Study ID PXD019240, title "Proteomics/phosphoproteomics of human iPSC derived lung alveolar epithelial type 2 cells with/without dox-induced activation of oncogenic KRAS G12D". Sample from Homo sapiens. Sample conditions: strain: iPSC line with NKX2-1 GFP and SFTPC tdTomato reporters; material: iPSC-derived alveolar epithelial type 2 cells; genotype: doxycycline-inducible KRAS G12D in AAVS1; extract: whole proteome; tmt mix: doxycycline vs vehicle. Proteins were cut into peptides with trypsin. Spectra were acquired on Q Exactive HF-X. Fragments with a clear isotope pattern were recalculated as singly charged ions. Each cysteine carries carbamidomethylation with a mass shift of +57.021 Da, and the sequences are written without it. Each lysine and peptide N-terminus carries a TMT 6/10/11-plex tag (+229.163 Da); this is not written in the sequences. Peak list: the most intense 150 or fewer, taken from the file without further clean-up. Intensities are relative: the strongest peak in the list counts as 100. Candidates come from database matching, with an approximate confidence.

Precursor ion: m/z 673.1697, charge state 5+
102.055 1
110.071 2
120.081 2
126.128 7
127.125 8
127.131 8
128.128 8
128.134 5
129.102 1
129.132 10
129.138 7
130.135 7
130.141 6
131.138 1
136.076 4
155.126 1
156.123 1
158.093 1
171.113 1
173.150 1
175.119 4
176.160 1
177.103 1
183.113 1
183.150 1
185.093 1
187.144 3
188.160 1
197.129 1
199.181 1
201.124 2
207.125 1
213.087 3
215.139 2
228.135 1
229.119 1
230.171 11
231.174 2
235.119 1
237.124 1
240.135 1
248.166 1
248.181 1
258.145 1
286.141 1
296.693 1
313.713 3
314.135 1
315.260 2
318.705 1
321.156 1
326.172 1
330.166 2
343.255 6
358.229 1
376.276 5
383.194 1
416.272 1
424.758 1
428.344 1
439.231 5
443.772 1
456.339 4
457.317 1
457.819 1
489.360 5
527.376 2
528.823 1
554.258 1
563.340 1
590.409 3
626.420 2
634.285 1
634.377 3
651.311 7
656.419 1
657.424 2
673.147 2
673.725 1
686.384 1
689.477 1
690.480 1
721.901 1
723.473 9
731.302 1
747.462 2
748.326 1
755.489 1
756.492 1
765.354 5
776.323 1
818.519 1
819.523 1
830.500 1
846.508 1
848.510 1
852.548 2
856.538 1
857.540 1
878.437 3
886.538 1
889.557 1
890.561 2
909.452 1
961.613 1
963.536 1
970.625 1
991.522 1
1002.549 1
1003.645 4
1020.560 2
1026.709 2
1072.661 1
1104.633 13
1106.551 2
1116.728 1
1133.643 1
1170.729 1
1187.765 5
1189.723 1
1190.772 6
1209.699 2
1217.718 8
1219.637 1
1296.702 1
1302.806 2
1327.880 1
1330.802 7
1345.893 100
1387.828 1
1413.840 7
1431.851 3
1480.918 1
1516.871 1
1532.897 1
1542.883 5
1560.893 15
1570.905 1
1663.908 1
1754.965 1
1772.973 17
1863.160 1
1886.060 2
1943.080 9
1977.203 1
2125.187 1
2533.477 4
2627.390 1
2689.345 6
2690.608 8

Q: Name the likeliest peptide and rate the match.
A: QHKHDLLTEPDLGVTIDLINPDTYR
Match probability: 99%

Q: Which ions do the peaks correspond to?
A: 102.055 immonium E, 110.071 immonium H, 126.128 tag reporter, 127.125 tag reporter, 127.131 tag reporter, 128.128 tag reporter, 128.134 tag reporter, 129.132 tag reporter, 129.138 tag reporter, 130.135 tag reporter, 130.141 tag reporter, 131.138 tag reporter, 136.076 immonium Y, 158.093 y1-NH3, 175.119 y1, 230.171 cleaved tag, 231.174 cleaved tag+i, 240.135 int GVT-H2O, 258.145 int GVT, 286.141 int DLG, 314.135 int PDT, 321.156 y2-NH3, 326.172 int PDL, 330.166 int TID, 358.229 b1, 383.194 int PDLG, 439.231 y3, 554.258 y4, 634.285 y5-NH3, 651.311 y5, 748.326 y6-NH3, 765.354 y6, 852.548 b3, 878.437 y7, 963.536 b13-NH3²⁺, 991.522 y8, 1104.633 b5, 1106.551 y9, 1189.723 a6, 1217.718 b6, 1219.637 y10, 1302.806 a7, 1330.802 b7, 1413.840 b8-H2O, 1431.851 b8, 1532.897 a9, 1542.883 b9-H2O, 1560.893 b9, 1754.965 b11-H2O, 1772.973 b11, 1886.060 b12, 1943.080 b13, 2125.187 b15-H2O

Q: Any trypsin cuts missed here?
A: The peptide has 1, after K3.